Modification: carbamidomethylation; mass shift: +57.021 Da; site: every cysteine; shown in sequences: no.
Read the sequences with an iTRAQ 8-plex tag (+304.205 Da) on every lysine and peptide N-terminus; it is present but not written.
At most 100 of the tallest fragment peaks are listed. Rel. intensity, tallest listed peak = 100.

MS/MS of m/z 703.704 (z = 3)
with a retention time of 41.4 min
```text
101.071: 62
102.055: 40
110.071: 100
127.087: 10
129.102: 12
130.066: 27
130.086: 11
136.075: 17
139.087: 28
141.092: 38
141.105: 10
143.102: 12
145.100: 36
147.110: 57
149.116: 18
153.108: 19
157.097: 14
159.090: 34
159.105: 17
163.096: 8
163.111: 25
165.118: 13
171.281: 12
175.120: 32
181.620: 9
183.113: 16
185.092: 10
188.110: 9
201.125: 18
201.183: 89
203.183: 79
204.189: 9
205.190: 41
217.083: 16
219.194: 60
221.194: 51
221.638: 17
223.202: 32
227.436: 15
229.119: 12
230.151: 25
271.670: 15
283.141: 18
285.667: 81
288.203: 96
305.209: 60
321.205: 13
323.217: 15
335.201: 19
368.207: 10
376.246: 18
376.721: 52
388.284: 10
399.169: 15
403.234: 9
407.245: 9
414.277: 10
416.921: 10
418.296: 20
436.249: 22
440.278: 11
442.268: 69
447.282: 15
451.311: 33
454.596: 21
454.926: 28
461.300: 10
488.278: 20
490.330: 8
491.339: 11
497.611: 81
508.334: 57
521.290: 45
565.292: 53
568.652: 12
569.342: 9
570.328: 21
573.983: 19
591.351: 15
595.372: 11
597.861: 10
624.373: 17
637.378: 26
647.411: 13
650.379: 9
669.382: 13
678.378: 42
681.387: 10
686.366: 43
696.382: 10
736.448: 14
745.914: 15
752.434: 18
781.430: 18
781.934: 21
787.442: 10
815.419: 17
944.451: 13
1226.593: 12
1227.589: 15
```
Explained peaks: 175.120 = y1+, 288.203 = y2+, 403.234 = y3+, 686.366 = y5+, 815.419 = y6+, 944.451 = y7+, 1226.593 = y10+, 442.268 = b1+, 221.638 = b1++, 570.328 = b2+, 285.667 = b2++, 335.201 = b3++, 752.434 = b4-H2O+, 376.721 = b4-H2O++, 414.277 = a1+, 283.141 = internal-PGQ, 399.169 = internal-PWD, 101.071 = imm. Q, 102.055 = imm. E, 110.071 = imm. H, 159.090 = imm. W, 1227.589 = y10+ iso1
Best hit: HQVTLPGQEEPWDIR
Est. probability: 99%
Modifications: only the fixed ones
Formula: C87[13C]7H145N26[15N]O28
Monoisotopic mass: 2108.0958 Da
Matched intensity: 31%
Species: Capra hircus

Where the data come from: The analysed material came from Capra hircus. Proteolysis: trypsin. Measured on Q Exactive HF.